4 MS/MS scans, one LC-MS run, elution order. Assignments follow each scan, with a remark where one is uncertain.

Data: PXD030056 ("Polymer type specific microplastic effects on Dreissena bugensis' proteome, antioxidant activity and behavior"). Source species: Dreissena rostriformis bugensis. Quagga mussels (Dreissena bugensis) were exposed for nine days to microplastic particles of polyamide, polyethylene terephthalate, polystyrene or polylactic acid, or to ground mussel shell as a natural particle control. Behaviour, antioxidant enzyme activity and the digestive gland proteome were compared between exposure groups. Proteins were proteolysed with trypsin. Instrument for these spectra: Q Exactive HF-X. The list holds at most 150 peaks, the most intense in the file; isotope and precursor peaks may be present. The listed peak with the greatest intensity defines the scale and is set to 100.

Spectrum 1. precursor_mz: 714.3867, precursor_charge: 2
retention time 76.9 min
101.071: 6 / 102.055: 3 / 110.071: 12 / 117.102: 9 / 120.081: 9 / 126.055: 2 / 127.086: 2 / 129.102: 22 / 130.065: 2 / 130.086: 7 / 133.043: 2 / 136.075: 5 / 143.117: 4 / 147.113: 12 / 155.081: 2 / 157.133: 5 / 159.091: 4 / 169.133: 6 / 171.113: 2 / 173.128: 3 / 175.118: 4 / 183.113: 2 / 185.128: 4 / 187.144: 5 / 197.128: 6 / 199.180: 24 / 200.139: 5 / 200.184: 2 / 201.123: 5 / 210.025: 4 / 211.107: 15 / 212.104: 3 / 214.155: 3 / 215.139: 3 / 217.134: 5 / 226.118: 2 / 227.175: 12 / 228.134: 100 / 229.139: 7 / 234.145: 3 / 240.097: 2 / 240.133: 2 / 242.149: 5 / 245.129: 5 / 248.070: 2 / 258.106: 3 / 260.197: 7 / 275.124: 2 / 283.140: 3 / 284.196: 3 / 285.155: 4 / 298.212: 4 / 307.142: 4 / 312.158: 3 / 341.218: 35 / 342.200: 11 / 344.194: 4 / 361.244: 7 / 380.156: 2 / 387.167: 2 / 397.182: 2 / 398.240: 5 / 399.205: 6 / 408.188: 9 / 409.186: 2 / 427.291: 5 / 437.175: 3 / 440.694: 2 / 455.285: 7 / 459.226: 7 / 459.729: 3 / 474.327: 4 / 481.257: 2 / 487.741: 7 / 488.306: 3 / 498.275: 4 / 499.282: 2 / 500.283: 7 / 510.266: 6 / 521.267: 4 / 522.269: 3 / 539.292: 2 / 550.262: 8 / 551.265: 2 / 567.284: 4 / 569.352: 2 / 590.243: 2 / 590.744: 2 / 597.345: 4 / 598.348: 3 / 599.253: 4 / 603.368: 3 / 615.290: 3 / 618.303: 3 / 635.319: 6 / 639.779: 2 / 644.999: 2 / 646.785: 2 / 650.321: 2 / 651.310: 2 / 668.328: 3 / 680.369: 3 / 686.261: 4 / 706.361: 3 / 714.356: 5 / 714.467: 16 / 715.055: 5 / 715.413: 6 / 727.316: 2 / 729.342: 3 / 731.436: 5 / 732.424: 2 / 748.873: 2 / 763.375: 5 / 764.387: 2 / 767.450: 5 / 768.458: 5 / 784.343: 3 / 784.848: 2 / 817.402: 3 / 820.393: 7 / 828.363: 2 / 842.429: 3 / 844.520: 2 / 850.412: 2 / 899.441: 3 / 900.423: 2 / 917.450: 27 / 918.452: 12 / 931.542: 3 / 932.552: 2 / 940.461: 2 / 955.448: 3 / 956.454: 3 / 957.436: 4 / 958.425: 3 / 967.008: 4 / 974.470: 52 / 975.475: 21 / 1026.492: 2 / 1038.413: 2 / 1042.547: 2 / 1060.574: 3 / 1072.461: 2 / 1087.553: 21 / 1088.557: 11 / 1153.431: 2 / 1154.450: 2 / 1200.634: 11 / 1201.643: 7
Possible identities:
  VQIIGPGGANVTC(pam)K, probability 70%
  another sequence or form, probability 30%
Observed mass: 1426.759 Da
Fragment matches:
m/z 101.071: immonium Q
m/z 127.086: int GP-CO
m/z 129.102: y1-H2O
m/z 130.086: y1-NH3
m/z 143.117: int IG-CO
m/z 147.113: y1
m/z 155.081: int GP
m/z 171.113: int IG
m/z 173.128: int VT-CO
m/z 183.113: int VT-H2O
m/z 199.180: int II-CO
m/z 200.139: a2
m/z 200.184: int II-CO 13C
m/z 201.123: int VT
m/z 211.107: b2-NH3
m/z 212.104: int GPG
m/z 214.155: int QI-CO
m/z 227.175: int II
m/z 228.134: b2
m/z 229.139: b2 13C
m/z 242.149: int QI
m/z 283.140: int PGGA
m/z 284.196: int IIG
m/z 285.155: int ANV
m/z 341.218: b3
m/z 397.182: int PGGAN
m/z 459.226: y9 2+
m/z 459.729: y9 2+ 13C
m/z 487.741: y10 2+
m/z 521.267: y4
m/z 635.319: y5
m/z 706.361: y6
m/z 763.375: y7
m/z 820.393: y8
m/z 899.441: y9-H2O
m/z 900.423: y9-NH3
m/z 917.450: y9
m/z 918.452: y9 13C
m/z 957.436: y10-NH3
m/z 974.470: y10
m/z 975.475: y10 13C
m/z 1087.553: y11
m/z 1088.557: y11 13C
m/z 1200.634: y12
m/z 1201.643: y12 13C

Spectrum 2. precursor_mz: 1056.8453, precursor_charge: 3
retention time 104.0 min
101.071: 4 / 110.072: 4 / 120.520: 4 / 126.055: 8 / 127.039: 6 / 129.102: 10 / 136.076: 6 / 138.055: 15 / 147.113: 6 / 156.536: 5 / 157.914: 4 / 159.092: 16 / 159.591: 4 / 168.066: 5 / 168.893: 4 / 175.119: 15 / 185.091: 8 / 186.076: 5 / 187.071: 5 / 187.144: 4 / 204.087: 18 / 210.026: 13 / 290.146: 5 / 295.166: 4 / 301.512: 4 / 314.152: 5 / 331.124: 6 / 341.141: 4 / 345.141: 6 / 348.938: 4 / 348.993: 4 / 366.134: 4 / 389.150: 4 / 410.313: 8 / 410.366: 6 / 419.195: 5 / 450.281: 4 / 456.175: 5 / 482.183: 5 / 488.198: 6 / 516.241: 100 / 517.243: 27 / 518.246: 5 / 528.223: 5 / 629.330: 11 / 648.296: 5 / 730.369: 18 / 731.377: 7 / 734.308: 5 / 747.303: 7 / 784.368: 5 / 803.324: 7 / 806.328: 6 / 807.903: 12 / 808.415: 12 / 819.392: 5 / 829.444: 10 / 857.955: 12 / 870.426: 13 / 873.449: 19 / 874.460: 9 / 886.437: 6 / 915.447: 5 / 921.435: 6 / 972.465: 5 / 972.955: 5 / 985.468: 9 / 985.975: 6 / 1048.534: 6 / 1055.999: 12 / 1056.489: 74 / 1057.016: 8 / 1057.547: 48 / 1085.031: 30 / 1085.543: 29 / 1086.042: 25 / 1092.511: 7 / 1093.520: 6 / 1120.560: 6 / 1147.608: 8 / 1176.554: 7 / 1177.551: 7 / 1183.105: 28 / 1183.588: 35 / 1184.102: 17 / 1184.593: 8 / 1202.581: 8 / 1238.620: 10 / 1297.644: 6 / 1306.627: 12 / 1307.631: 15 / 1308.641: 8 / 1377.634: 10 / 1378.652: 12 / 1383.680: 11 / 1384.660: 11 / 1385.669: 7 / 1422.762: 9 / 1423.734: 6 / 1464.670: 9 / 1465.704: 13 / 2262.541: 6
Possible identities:
  GEWSDVEPVPQDDGPHPVVQ(deam)IAYSDKFR, probability 65%
  GEWSDVEPVPQDDGPHPVVQIAYSDKFR selected as M+1, probability 15%
  another sequence or form, probability 20%
The extra dalton could be deamidation or an isotope peak.
Observed mass: 3167.514 Da
Fragment matches (top candidate):
m/z 101.071: immonium Q
m/z 110.072: immonium H
m/z 136.076: immonium Y
m/z 159.092: immonium W
m/z 175.119: y1
m/z 187.071: b2
m/z 450.281: y3
m/z 803.324: b7
m/z 829.444: y14 2+
m/z 857.955: y15 2+
m/z 886.437: y7
m/z 915.447: y16 2+
m/z 972.955: y17 2+
m/z 1177.551: b22 2+
m/z 1183.588: y21 2+
m/z 1297.644: y23 2+
m/z 1423.734: y12

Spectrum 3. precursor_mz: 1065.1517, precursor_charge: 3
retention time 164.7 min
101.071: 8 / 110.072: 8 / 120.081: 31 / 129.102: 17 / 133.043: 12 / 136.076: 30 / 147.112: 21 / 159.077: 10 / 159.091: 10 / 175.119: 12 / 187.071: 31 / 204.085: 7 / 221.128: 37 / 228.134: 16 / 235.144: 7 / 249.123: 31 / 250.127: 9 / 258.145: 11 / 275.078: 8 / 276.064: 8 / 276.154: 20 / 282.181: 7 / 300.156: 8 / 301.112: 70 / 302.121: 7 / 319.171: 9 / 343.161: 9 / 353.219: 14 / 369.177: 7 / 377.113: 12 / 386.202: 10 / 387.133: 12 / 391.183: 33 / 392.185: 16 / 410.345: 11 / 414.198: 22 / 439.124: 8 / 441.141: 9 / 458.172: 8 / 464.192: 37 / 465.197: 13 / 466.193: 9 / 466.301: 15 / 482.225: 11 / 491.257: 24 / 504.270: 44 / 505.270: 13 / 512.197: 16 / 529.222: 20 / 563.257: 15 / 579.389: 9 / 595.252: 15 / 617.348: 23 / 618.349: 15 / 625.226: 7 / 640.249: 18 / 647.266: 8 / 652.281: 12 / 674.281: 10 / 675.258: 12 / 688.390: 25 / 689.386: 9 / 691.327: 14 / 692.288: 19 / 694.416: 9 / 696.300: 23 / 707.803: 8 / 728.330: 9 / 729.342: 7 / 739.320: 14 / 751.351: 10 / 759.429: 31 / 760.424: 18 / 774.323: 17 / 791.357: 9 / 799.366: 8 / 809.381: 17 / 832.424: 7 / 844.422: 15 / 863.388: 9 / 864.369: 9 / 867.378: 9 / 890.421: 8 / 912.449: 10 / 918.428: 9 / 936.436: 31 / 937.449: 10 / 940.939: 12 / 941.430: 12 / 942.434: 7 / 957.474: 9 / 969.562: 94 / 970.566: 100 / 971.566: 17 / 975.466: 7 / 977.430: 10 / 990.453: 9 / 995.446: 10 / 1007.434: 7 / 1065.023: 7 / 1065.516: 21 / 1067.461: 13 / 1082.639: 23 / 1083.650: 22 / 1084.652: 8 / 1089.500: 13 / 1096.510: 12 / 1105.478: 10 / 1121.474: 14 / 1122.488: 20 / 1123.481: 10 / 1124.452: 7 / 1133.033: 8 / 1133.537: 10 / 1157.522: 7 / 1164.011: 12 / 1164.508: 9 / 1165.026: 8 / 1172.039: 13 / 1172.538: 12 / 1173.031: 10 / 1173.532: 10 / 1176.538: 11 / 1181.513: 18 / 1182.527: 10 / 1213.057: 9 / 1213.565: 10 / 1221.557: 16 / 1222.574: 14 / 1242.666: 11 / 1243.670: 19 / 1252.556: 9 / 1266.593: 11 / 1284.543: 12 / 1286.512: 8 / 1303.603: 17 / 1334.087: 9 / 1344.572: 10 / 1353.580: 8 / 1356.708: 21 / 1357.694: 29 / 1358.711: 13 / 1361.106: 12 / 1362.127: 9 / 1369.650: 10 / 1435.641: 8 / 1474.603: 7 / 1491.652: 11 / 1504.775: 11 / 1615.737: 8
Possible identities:
  DANLDYVVEYAHQALFYNMGQ(deam)VC(cam)TAGSR, probability 85%
  another sequence or form, probability 15%
Bonds covered: 15 of 27; Observed mass: 3192.433 Da
Fragment matches:
m/z 101.071: immonium Q
m/z 110.072: immonium H
m/z 120.081: immonium F
m/z 133.043: immonium C(cam)
m/z 136.076: immonium Y
m/z 159.077: a2
m/z 175.119: y1
m/z 187.071: b2
m/z 301.112: b3
m/z 319.171: y3
m/z 343.161: int NLD
m/z 386.202: a4
m/z 414.198: b4
m/z 491.257: y5
m/z 512.197: b5-NH3
m/z 529.222: b5
m/z 674.281: b6-H2O
m/z 675.258: b6-NH3
m/z 692.288: b6
m/z 774.323: b7-NH3
m/z 791.357: b7
m/z 890.421: b8
m/z 936.436: y9
m/z 1067.461: y10
m/z 1181.513: y11
m/z 1182.527: y11 13C
m/z 1344.572: y12
m/z 1474.603: y13-NH3
m/z 1491.652: y13

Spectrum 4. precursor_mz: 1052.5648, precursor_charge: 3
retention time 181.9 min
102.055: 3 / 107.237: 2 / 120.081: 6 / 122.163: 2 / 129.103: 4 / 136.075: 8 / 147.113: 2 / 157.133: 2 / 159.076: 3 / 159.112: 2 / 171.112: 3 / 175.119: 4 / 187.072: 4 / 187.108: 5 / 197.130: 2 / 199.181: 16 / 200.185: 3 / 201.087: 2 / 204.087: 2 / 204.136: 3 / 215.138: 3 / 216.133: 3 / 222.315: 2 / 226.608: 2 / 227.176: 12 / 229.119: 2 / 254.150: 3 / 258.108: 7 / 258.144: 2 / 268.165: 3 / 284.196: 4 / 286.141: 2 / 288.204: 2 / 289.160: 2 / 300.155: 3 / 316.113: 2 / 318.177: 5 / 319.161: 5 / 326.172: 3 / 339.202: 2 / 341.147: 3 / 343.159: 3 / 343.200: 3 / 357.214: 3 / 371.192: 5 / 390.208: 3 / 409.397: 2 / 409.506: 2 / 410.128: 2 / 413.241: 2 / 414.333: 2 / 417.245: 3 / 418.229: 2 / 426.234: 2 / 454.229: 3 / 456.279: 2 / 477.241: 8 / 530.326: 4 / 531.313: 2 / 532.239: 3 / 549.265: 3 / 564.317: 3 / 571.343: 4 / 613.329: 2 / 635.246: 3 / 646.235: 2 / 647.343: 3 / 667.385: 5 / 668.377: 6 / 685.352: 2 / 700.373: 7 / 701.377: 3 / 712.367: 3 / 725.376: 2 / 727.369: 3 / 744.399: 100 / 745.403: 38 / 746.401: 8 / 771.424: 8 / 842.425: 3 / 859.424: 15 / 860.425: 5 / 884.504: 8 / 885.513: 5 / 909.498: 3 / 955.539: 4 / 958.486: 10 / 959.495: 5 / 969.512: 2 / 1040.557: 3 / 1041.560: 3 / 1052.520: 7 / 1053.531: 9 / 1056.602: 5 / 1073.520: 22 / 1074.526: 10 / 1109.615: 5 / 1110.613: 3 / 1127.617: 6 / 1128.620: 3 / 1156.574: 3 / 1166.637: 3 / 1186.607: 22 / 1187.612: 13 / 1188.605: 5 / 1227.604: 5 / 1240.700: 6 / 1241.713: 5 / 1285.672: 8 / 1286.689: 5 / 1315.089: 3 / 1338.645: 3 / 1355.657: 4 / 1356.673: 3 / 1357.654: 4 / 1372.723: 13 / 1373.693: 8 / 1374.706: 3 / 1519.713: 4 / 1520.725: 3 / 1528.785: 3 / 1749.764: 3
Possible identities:
  SKEIIEAIATAIASVEGVSVLDVDPGLSTNR selected as M+1, probability 99%
Bonds covered: 22 of 30; Observed mass: 3154.673 Da (M+1 peak)
Fragment matches:
m/z 102.055: immonium E
m/z 159.076: int AS
m/z 159.112: int SV-CO
m/z 171.112: int GL
m/z 175.119: y1
m/z 187.072: int EG
m/z 187.108: int SV
m/z 199.181: int II-CO
m/z 200.185: int II-CO 13C
m/z 201.087: int EA
m/z 216.133: b2
m/z 227.176: int II
m/z 229.119: int VE
m/z 258.144: int KE
m/z 268.165: int PGL
m/z 286.141: int VEG
m/z 289.160: y2
m/z 357.214: int AIAT
m/z 390.208: y3
m/z 477.241: y4
m/z 564.317: b11 2+
m/z 571.343: b5
m/z 647.343: y6
m/z 700.373: b6
m/z 701.377: b6 13C
m/z 727.369: y7-NH3
m/z 744.399: y7
m/z 745.403: y7 13C
m/z 746.401: y7 13C2
m/z 771.424: b7
m/z 859.424: y8
m/z 860.425: y8 13C
m/z 884.504: b8
m/z 885.513: b8 13C
m/z 955.539: b9
m/z 958.486: y9
m/z 959.495: y9 13C
m/z 1056.602: b10
m/z 1073.520: y10
m/z 1074.526: y10 13C
m/z 1109.615: b11-H2O
m/z 1110.613: b11-H2O 13C
m/z 1127.617: b11
m/z 1128.620: b11 13C
m/z 1186.607: y11
m/z 1187.612: y11 13C
m/z 1188.605: y11 13C2
m/z 1240.700: b12
m/z 1241.713: b12 13C
m/z 1285.672: y12
m/z 1355.657: y13-NH3
m/z 1372.723: y13
m/z 1528.785: y15